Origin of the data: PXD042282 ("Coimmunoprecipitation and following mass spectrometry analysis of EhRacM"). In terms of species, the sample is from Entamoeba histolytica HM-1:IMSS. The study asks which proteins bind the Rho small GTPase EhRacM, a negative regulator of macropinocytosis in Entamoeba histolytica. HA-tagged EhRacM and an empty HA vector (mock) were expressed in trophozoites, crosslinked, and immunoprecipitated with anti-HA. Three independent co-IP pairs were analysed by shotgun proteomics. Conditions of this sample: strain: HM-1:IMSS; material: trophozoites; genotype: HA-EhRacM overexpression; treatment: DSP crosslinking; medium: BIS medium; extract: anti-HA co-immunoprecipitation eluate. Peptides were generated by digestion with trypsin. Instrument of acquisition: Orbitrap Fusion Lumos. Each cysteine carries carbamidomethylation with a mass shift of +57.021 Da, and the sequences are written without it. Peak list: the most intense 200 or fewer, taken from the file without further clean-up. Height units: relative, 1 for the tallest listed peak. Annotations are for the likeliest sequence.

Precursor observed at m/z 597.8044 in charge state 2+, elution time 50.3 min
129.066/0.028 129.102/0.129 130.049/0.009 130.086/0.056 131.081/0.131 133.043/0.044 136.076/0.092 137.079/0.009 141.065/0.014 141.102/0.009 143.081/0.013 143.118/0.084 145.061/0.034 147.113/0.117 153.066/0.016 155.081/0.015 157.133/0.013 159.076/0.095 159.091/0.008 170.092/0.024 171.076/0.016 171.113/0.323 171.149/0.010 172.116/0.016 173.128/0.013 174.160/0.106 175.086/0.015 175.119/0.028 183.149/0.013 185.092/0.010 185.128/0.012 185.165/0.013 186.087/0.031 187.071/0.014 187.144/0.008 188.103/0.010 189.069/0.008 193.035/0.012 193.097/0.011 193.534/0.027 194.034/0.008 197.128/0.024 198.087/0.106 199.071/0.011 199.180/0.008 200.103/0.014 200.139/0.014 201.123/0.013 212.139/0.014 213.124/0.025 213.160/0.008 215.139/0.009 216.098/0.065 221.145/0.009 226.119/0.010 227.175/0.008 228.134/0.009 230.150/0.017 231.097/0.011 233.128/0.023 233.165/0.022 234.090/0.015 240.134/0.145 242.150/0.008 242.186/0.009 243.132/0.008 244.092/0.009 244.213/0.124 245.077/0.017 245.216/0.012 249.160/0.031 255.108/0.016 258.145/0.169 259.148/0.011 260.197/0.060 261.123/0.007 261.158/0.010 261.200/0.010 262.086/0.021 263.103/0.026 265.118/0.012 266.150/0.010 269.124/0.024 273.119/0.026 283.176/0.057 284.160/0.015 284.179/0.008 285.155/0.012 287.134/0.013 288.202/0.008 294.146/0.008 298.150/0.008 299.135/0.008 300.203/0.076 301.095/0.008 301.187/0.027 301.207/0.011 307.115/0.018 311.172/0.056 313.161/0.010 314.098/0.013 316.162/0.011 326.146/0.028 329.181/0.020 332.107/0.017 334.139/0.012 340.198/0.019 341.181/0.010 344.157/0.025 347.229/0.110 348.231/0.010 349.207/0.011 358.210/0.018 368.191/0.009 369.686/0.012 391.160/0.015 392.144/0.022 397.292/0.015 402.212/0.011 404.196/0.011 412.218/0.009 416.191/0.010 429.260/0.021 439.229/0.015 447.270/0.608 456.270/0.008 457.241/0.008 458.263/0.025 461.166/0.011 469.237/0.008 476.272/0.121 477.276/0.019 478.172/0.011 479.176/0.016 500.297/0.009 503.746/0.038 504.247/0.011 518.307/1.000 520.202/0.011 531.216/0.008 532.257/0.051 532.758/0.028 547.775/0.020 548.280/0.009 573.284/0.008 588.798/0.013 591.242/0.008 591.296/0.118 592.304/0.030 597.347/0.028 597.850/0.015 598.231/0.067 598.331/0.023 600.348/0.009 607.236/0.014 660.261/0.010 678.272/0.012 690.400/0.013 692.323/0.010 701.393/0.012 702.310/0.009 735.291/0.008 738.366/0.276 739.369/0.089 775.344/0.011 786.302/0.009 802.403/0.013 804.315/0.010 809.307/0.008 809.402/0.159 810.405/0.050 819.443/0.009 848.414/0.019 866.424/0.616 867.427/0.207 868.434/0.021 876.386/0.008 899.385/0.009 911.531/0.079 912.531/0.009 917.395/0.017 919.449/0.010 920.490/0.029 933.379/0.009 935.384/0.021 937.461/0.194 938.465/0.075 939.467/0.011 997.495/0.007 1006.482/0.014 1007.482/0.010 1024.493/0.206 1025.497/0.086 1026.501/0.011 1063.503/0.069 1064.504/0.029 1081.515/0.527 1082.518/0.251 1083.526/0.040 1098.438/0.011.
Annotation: y1 (147.113); y2 (260.197); y3 (347.229); y4 (476.272); y5 (591.296); y6 (738.366); y6(2+) (369.686); y7 (809.402); y8 (866.424); y9 (937.461); y9(2+) (469.237); y10 (1024.493); y11 (1081.515); b2 (171.113); b3 (258.145); b4 (329.181); b6 (457.241); y1-18 (129.102); y1-17 (130.086); y2-18 (242.186); y4-18 (458.263); y5-18 (573.284); y8-18 (848.414); y9-18 (919.449); y10-18 (1006.482); y10-18(2+) (503.746); y11-18 (1063.503); y11-18(2+) (532.257); b3-18 (240.134); b4-18 (311.172); b5-18 (368.191); b6-18 (439.229); b10-18 (917.395); a2 (143.118); a3 (230.150); a4 (301.187); p-18(2+) (588.798); AG internal (129.066); SA-28 internal (131.081); SA-18 internal (141.065); GS internal (145.061); SA internal (159.076); SL-28 internal (173.128); GSA-18 internal (198.087); AGA internal (200.103); SL internal (201.123); GSA internal (216.098); DE internal (245.077); FD internal (263.103); GSAG internal (273.119); SAGA internal (287.134); DES-18 internal (314.098); DES internal (332.107); AFD internal (334.139); GAFD internal (391.160); FDE internal (392.144); FDES internal (479.176); b2 13C (172.116); b3 13C (259.148); y2 13C (261.200); y3 13C (348.231); y4 13C (477.276); y10-18(2+) 13C (504.247); y11-18(2+) 13C (532.758); y5 13C (592.304); y6 13C (739.369); y7 13C (810.405); y8 13C (867.427); y8 13C2 (868.434); y9 13C (938.465); y9 13C2 (939.467); y10-18 13C (1007.482); y10 13C (1025.497); y10 13C2 (1026.501); y11-18 13C (1064.504); y11 13C (1082.518); y11 13C2 (1083.526)
Proposed sequence: IGSAGAFDESLK
Certainty: 99%
Alternatives: nothing close
Elemental formula: C52H83N13O19 | Theoretical neutral mass: 1193.5928 Da | Share of listed intensity explained: 60% | Bonds covered: 11 of 11 | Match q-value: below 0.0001 | Observed mass: 1193.594 Da | Residues the ladder does not order: none